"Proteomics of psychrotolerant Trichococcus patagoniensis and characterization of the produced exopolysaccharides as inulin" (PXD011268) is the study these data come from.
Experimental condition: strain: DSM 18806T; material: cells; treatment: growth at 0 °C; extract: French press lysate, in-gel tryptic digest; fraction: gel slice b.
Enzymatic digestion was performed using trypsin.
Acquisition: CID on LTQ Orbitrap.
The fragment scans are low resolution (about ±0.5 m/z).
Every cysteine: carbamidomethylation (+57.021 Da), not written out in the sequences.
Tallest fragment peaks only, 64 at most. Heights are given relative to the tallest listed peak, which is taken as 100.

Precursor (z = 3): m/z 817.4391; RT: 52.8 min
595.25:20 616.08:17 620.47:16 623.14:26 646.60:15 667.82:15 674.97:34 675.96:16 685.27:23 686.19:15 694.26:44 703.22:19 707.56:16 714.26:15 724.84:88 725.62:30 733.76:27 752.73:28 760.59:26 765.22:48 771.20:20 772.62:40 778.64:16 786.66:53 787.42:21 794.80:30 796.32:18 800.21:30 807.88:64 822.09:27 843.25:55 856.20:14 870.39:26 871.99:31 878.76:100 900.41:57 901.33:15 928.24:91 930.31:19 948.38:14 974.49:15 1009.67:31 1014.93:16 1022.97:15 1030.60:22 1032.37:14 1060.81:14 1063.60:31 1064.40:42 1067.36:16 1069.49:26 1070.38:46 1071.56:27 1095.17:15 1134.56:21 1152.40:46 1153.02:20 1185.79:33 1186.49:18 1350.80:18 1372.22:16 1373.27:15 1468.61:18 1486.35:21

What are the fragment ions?
y5 = 595.25, y6 +V = 694.26, y7 +A = 765.22, y10 +GEL = 1064.40, y18^2 = 1022.97, b8 = 1030.60, b13^2 = 786.66, b14^2 +L = 843.25, b15^2 +A = 878.76, b16^2 +V = 928.24, b17^2 +Y = 1009.67, b18^2 +D = 1067.36, b20^2 +GL = 1152.40

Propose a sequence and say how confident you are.
YNQLLRIEDQLGELAVYDGLK
Confidence: very high, 99%

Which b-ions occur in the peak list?
b8, b13, b14, b15, b16, b17, b18 and b20.

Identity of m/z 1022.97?
m/z 1022.97, ion y18^2, the last 18 residues (LLRIEDQLGELAVYDGLK), charge 2+.

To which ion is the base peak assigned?
Peak m/z 878.76 -> b15^2: the first 15 residues (YNQLLRIEDQLGELA), charge 2+.